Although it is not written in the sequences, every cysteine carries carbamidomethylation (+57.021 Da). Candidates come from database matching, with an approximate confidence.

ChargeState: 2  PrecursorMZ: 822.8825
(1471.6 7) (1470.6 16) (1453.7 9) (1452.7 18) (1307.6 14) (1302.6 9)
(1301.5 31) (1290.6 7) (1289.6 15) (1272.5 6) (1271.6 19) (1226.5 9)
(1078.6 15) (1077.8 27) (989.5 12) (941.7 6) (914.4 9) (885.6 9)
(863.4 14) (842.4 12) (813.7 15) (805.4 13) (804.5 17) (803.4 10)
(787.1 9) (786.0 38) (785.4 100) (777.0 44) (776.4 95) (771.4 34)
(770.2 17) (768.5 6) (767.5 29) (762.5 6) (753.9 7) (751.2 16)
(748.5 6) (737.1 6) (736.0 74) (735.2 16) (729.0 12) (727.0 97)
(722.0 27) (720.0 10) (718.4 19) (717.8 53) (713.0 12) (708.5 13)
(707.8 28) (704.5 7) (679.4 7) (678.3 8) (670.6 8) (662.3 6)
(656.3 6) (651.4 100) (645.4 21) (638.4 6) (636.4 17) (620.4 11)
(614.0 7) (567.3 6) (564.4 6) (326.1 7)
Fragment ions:
- 567.3: y5
- 842.4: y7
- 989.5: y8
- 1301.5: y11
- 651.4: y11++
- 707.8: y12++
- 656.3: b6
- 803.4: b7
- 1307.6: b11
- 1470.6: b12
- 736.0: b12++
- 326.1: b3-H2O
- 638.4: b6-H2O
- 1289.6: b11-H2O
- 1452.7: b12-H2O
- 785.4: b7-H2O or b13++
- 813.7: p-H2O++
- 1302.6: y11 isotope
- 1471.6: b12 isotope
Best match: ETLPSQFCDKTYVG
Confidence: confident
PTMs: only the fixed ones; Molecular formula: C72H109N17O25S; Matched intensity: 37%; Bond coverage: 7 of 13; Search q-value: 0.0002; Precursor neutral mass: 1643.750 Da; Cleavage: one end was not made by the enzyme; Residues the ladder does not order: E1-T2, P4-Q6, C8-D9, K10-T11, V13-G14

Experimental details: Experimental condition: run type: standard; material: synthetic tryptic peptide pool. Measured on Orbitrap Fusion ETD (CID). Fragment masses are of low resolution, good to about 0.5 m/z. Source: synthetic peptides.